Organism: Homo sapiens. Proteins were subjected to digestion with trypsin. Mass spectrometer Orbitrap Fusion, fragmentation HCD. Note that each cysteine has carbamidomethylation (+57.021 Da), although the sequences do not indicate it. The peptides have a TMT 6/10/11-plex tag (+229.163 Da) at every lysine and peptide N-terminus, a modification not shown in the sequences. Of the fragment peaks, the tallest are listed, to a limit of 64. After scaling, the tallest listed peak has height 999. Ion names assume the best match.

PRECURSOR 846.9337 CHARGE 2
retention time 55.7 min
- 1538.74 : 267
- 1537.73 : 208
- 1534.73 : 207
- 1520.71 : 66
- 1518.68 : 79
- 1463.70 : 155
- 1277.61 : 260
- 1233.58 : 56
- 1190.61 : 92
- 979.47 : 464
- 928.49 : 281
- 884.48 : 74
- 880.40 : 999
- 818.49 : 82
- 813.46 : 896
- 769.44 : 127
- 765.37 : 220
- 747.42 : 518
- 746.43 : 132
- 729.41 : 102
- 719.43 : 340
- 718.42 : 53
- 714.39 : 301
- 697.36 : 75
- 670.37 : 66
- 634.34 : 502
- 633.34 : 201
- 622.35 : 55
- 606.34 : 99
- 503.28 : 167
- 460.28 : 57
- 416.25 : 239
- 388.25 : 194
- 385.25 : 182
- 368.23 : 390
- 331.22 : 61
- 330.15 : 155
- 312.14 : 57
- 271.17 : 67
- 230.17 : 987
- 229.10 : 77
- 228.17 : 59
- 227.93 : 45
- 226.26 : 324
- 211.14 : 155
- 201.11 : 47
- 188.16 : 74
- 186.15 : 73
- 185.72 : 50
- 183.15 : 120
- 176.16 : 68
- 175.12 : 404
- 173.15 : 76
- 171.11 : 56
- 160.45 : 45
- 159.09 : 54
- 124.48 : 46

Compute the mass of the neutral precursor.
1691.853 Da, where the mass equals 2 times (m/z − 1.00728).

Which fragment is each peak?
mz,ion
175.12,y1 +R
385.25,y3 +PL
714.39,y6 +PMT
813.46,y7 +V
928.49,y8 +D
1277.61,y11 +SFD
416.25,b1 +W
503.28,b2 +S
765.37,b4 +FD
880.40,b5 +D
979.47,b6 +V
271.17,y2-NH3
368.23,y3-NH3
697.36,y6-NH3
388.25,a1
622.35,a3
183.15,PL-CO internal
201.11,PM-CO internal
211.14,PL internal
229.10,PM internal
312.14,PMT-H2O internal
330.15,PMT internal
159.09,immonium W
230.17,tag ion

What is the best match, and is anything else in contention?
1. WSFDDVPMTPLR (firm, 99%)

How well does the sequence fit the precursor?
Theoretical m/z 846.9345; mass error -0.9 ppm.

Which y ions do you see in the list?
y1, y3, y6, y7, y8 and y11.

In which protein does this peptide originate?
BRCA2 and CDKN1A-interacting protein (BCCIP, Q9P287), residues 280 to 291.

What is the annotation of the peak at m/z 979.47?
The ion at m/z 979.47 is b6, corresponding to the first 6 residues (WSFDDV), charge 1+.